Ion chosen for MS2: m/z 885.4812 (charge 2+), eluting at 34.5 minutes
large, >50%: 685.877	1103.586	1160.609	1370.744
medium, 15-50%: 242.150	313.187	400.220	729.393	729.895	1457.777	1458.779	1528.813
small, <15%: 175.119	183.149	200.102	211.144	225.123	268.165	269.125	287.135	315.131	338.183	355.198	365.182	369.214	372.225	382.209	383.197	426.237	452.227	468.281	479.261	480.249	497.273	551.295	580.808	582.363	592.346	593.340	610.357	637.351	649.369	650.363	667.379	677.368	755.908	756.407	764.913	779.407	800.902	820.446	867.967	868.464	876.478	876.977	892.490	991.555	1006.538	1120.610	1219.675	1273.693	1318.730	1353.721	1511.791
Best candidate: LQASPLGPNLEVVNYR (99%)
PTMs: none | Elemental formula: C79H128N22O24 | Calculated monoisotopic mass: 1768.9472 Da | Mass error: +0.4 ppm | Share of listed intensity explained: 97% | Cleavages seen: 14 of 15 | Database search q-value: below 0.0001 | Source protein: N,N-dimethylformamidase beta subunit-like C-terminal domain-containing protein (FEAC_25180, A0A0D8FRJ6) | Neutral mass: 1768.948 Da | Order not fixed by the main ion series: L1-Q2
Assignments:
175.119: y1 +R
338.183: y2 +Y
452.227: y3 +N
551.295: y4 +V
650.363: y5 +V
779.407: y6 +E
892.490: y7 +L
1006.538: y8 +N
1103.586: y9 +P
1160.609: y10 +G
580.808: y10^2
1273.693: y11 +L
637.351: y11^2
1370.744: y12 +P
685.877: y12^2
1457.777: y13 +S
729.393: y13^2
1528.813: y14 +A
764.913: y14^2
242.150: b2 +LQ
313.187: b3 +A
400.220: b4 +S
497.273: b5 +P
610.357: b6 +L
667.379: b7 +G
991.555: b10 +PNL
1120.610: b11 +E
1219.675: b12 +V
1318.730: b13 +V
1353.721: y12-NH3
677.368: y12-NH3^2
1511.791: y14-NH3
755.908: y14-H2O^2
225.123: b2-NH3
382.209: b4-H2O
383.197: b4-NH3
479.261: b5-H2O
480.249: b5-NH3
592.346: b6-H2O
649.369: b7-H2O
372.225: a4
582.363: a6
876.478: precursor-H2O^2
876.977: precursor-NH3^2
183.149: int(PL-CO)
200.102: int(QA)
211.144: int(PL)
268.165: int(PLG)
269.125: int(GPN)
287.135: int(QAS)
355.198: int(SPLG)
369.214: int(ASPL)
729.895: y13^2 isotope
756.407: y14-H2O^2 isotope
1458.779: y13 isotope

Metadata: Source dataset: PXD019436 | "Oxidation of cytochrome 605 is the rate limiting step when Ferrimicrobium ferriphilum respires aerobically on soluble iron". The sample is from Ferrimicrobium acidiphilum DSM 19497. Sample details: strain: DSM 19497; material: cells. Digestion of the proteins employed trypsin. Acquisition: HCD on Orbitrap Fusion.